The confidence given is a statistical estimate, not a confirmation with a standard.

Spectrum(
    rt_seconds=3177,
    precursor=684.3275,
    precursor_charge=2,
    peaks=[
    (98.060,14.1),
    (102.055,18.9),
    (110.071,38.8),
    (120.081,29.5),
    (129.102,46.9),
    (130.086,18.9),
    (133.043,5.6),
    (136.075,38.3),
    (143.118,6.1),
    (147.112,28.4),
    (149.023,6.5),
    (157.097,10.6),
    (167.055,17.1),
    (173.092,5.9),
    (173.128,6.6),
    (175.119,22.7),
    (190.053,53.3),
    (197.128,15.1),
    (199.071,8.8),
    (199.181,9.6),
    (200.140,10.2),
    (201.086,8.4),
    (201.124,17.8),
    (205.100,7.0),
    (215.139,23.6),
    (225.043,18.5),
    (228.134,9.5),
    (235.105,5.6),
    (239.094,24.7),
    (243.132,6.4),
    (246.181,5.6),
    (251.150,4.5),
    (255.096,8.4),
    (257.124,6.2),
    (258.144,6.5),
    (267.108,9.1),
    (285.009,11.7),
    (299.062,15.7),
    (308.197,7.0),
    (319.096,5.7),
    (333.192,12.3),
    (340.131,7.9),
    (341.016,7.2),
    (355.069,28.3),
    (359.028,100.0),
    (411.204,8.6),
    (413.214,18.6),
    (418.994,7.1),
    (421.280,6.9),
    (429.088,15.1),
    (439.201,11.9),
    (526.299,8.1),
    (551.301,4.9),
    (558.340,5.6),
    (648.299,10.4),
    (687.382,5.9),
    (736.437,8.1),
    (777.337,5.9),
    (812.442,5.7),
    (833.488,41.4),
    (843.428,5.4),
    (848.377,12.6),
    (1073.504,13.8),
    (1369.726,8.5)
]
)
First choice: [Acetyl]-M[Oxidation]ESEPPIIHEK 99%
Monoisotopic mass: 1366.6439 Da | Error: -2.5 ppm | Intensity explained: 34% | Bond coverage: 7 of 10 | Precursor neutral mass: 1366.640 Da | Residues whose order the peaks leave open: S3-E4, P6-I7, H9-E10
Fragment ions:
* 147.112 = y1+
* 413.214 = y3+
* 526.299 = y4+
* 736.437 = y6+
* 833.488 = y7+
* 190.053 = b1+
* 319.096 = b2+
* 129.102 = y1-H2O+
* 130.086 = y1-NH3+
* 258.144 = y2-H2O+
* 255.096 = b2-CH4SO+
* 308.197 = int PPI
* 421.280 = int PPII
* 558.340 = int PPIIH
* 687.382 = int PPIIHE
* 102.055 = imm(E)
* 110.071 = imm(H)

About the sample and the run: organism=Schistosoma mansoni. The study maps the proteins of the esophagus and gut of adult Schistosoma mansoni to find vaccine candidates targeted by protective immunity. Dissected esophageal fragments and male heads were compared by shotgun proteomics with the posterior third of the male body, used as a reference proteome for relative quantification. Sample details: material: male head; time: adult, 45 days after mouse infection; sex: male. Protease used: trypsin.